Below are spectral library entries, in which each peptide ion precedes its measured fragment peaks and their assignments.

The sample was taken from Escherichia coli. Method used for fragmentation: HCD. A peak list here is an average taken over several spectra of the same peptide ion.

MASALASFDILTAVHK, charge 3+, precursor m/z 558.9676
(120.081,100) = immonium F;
(129.102,27) = y1-H2O+;
(130.069,43);
(130.087,14) = y1-NH3+;
(131.082,12);
(136.075,16);
(143.118,12);
(147.113,27) = y1+;
(150.058,33);
(156.077,17);
(157.134,27);
(159.092,22);
(175.090,67) = a2+;
(175.118,28);
(185.165,14);
(197.128,21);
(199.182,23);
(201.123,20);
(203.085,30) = b2+;
(207.113,20);
(212.103,26) = internal ASA-H2O;
(215.139,20);
(221.096,21);
(227.176,14);
(229.119,13);
(230.114,13) = internal ASA;
(237.135,10);
(242.150,21);
(244.166,13);
(254.150,14);
(263.103,14);
(266.161,40) = y2-H2O+;
(271.177,10);
(272.105,16) = b3-H2O+;
(273.160,14);
(283.143,11);
(284.171,48) = y2+;
(290.117,10) = b3+;
(299.171,27);
(310.214,10);
(315.203,11);
(325.187,13);
(333.155,16);
(344.198,14);
(350.136,13) = internal SFD;
(383.240,13) = y3+;
(386.242,11);
(400.234,21);
(401.221,22);
(418.246,30);
(421.173,12) = internal ASFD;
(443.265,14);
(446.243,35);
(454.281,21) = y4+;
(514.300,14);
(525.266,11);
(531.325,11);
(555.323,43) = y5+;
(668.410,45) = y6+;
(781.495,17) = y7+;
(896.517,18) = y8+;
(1043.594,14) = y9+;
(1130.617,27) = y10+;
(1201.657,14) = y11+
Confidence in the match: 0.99